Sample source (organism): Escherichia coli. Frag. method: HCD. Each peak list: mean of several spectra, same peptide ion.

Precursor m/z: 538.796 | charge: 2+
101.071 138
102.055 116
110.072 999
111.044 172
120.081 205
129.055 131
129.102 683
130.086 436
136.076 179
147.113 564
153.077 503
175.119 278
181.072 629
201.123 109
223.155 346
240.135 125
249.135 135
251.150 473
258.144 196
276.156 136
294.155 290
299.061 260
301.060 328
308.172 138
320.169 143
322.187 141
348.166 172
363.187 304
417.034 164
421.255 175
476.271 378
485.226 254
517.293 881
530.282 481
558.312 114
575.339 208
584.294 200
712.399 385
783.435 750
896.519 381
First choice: [Carbamyl]-HLAHVLSEK [high]
Molecular formula: C47H77N15O14; Theoretical neutral mass: 1075.5774 Da; Matched intensity: 64%; Cleavages seen: 8 of 8; Species: Escherichia coli; Order not fixed by the main ion series: none
Fragment assignments:
101.071 138 unknown
102.055 116 immonium E
110.072 999 immonium H
111.044 172 unknown
120.081 205 unknown
129.055 131 unknown
129.102 683 y1-18
130.086 436 y1-17
136.076 179 unknown
147.113 564 y1
153.077 503 a1
175.119 278 unknown
181.072 629 b1
201.123 109 int(LS)
223.155 346 unknown
240.135 125 unknown
249.135 135 unknown
251.150 473 unknown
258.144 196 y2-18
276.156 136 y2
294.155 290 b2
299.061 260 unknown
301.060 328 unknown
308.172 138 int(AHV)
320.169 143 unknown
322.187 141 int(LAH)
348.166 172 unknown
363.187 304 y3
417.034 164 unknown
421.255 175 int(LAHV)
476.271 378 y4
485.226 254 unknown
517.293 881 unknown
530.282 481 precursor-17^2+
558.312 114 y5-17
575.339 208 y5
584.294 200 unknown
712.399 385 y6
783.435 750 y7
896.519 381 y8